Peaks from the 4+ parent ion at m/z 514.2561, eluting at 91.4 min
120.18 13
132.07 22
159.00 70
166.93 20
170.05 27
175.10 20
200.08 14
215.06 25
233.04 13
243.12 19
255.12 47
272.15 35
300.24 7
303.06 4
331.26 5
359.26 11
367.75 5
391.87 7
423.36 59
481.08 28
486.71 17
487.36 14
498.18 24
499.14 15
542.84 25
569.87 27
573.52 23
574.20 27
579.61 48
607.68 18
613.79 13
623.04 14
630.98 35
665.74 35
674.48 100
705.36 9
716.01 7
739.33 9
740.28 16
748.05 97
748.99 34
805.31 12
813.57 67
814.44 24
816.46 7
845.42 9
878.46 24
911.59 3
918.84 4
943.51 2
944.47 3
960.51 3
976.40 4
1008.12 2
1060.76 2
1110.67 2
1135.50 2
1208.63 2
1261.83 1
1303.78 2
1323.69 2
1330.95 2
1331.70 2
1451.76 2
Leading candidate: WLEMFSNWDKWLSRR
Reliability: 0.99
Other possibilities: none close
Cleavages seen: 11 of 14
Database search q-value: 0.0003
Source protein: TBC1 domain family member 10B (Tbc1d10b, Q8BHL3)
Protein positions: 321-335
Residues the ladder does not order: W1-L2, W11-S13
Peak annotations: {"120.18": "F immonium", "159.00": "W immonium", "175.10": "y1", "272.15": "a2", "300.24": "b2", "331.26": "y2", "359.26": "y5++", "423.36": "y6++", "481.08": "y7++", "542.84": "y12+++", "574.20": "y8++", "630.98": "y9++", "674.48": "y10++", "739.33": "y11-NH3++ or y11-H2O++", "748.05": "y11++", "813.57": "y12++", "845.42": "y6", "943.51": "y7-NH3", "960.51": "y7"}

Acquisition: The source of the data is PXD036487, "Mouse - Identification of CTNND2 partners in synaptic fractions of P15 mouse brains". The sample was obtained from Mus musculus. Recorded for this sample: strain: Swiss; material: brain synaptic membrane fraction; time: postnatal day 15. Digestion protease: trypsin. MS/MS on Orbitrap Fusion, fragmentation by HCD. MS2 resolution: low (0.5 m/z tolerance).